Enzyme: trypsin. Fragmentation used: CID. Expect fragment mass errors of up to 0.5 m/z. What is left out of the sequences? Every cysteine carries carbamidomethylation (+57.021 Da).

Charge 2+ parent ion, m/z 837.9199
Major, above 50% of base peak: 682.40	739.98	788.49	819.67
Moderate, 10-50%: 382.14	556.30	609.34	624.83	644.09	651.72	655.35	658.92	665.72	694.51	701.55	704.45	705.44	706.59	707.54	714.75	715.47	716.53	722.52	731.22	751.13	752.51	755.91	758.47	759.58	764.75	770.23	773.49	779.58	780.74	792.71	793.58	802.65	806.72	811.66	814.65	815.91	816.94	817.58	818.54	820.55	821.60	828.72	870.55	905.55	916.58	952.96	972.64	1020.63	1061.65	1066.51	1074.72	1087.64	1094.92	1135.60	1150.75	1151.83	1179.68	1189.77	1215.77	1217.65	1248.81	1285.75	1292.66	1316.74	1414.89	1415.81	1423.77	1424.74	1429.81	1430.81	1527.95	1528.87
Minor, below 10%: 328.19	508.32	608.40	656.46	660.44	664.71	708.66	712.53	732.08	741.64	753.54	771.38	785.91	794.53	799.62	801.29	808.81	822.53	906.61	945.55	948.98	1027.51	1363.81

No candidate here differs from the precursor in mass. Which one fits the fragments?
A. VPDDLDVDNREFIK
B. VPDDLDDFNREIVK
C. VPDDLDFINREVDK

Option B. Looking at matched b and y ions, we get 14 for A, 19 for B and 13 for C.

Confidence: almost certain, 99%
Peak annotations:
| m/z | ion |
|---|---|
| 624.83 | y10^2 |
| 655.35 | b6 |
| 656.46 | b6 isotope |
| 658.92 | b11^2 |
| 682.40 | y11^2 |
| 715.47 | b12^2 |
| 739.98 | y12^2 |
| 758.47 | y6 |
| 770.23 | b7 |
| 771.38 | b7 isotope |
| 788.49 | y13^2 |
| 828.72 | precursor-H2O^2 |
| 905.55 | y7 |
| 906.61 | y7 isotope |
| 1020.63 | y8 |
| 1135.60 | y9 |
| 1248.81 | y10 |
| 1316.74 | b11 |
| 1363.81 | y11 |
| 1429.81 | b12 |
| 1430.81 | b12 isotope |
| 1528.87 | b13 |